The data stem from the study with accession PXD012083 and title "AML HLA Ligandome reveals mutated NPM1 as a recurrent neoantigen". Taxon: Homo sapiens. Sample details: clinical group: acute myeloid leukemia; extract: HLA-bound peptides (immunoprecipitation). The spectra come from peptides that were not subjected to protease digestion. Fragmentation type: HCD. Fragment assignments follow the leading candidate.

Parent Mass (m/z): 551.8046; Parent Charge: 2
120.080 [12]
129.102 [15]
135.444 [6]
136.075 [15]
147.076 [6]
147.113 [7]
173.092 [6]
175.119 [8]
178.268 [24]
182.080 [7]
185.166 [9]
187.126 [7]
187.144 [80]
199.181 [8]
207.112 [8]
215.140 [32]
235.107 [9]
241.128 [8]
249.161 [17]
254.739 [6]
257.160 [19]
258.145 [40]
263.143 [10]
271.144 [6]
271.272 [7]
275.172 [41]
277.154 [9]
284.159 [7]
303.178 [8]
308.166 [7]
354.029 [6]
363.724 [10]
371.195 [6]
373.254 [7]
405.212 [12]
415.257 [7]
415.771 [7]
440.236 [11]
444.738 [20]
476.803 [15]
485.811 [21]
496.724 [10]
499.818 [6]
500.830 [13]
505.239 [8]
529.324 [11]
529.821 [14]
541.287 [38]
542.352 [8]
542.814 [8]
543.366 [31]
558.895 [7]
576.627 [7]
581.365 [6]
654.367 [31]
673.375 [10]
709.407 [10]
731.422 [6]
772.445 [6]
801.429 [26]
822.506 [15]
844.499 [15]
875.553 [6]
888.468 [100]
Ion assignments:
- immonium F, 120.080
- y1, 175.119
- a2, 187.144
- b2, 215.140
- y4 2+, 271.144
- b3-H2O, 284.159
- y2, 303.178
- y3, 440.236
- y7 2+, 444.738
- y4, 541.287
- y5, 654.367
- y6, 801.429
- y7, 888.468
Interpretation: TLSFLTHQR - very high, 99%
Molecular formula: C49H79N15O14; Share of listed intensity explained: 39%; Backbone bonds with an ion: 7 of 8; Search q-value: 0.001; Protein match: Major facilitator superfamily domain-containing protein 10 (MFSD10, Q14728); Residues: 292-300; Protein's organism: Homo sapiens